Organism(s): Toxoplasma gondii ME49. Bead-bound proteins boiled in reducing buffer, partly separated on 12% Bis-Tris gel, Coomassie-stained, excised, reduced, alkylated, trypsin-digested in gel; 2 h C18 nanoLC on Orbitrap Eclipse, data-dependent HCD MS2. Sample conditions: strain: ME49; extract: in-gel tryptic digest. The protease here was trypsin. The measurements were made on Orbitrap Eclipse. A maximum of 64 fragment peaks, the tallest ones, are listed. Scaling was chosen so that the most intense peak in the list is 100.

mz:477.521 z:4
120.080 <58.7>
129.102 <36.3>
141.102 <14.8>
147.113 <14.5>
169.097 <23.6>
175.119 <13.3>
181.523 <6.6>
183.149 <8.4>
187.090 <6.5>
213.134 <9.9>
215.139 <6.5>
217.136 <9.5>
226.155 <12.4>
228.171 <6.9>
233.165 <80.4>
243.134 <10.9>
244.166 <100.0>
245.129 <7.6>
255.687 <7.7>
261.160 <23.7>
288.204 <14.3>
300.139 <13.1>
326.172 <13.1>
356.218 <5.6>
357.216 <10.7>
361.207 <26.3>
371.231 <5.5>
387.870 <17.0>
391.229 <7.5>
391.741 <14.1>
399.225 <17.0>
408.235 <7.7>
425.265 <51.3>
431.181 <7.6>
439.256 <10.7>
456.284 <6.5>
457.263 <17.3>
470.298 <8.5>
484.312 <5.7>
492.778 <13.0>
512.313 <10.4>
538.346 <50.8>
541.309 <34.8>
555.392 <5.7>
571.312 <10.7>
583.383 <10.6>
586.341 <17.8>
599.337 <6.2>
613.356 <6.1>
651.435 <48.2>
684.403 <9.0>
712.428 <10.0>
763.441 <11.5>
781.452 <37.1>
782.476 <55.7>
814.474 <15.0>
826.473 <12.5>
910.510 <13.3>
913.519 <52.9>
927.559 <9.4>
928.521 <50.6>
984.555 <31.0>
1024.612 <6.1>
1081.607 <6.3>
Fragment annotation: 175.119 is y_1 +R, 288.204 is y_2 +L, 425.265 is y_3 +H, 213.134 is y_3^2+, 538.346 is y_4 +L, 651.435 is y_5 +L, 782.476 is y_6 +M, 391.741 is y_6^2+, 913.519 is y_7 +M, 457.263 is y_7^2+, 984.555 is y_8 +A, 492.778 is y_8^2+, 1081.607 is y_9 +P, 541.309 is y_9^2+, 361.207 is y_9^3+, 399.225 is y_10^3+ +N, 228.171 is b_2 +VK, 357.216 is b_3 +E, 470.298 is b_4 +L, 583.383 is b_5 +L, 712.428 is b_6 +E, 826.473 is b_7 +N, 408.235 is y_3-NH3, 261.160 is y_4-NH3^2+, 555.392 is a_5, 141.102 is int PA-CO, 169.097 is int PA, 215.139 is int EL-CO, 243.134 is int EL, 300.139 is int PAM, 356.218 is int ELL, 371.231 is int KEL, 431.181 is int PAMM, 484.312 is int KELL
Candidate sequences:
1. VKELLENPAMMLLHLR (confidence 0.99)
Modifications: none
Chemical formula: C85H147N23O22S2
Theoretical neutral mass: 1906.0532 Da
Intensity explained: 52%
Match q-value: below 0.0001
Taxon: Toxoplasma gondii
Measured neutral mass: 1906.055 Da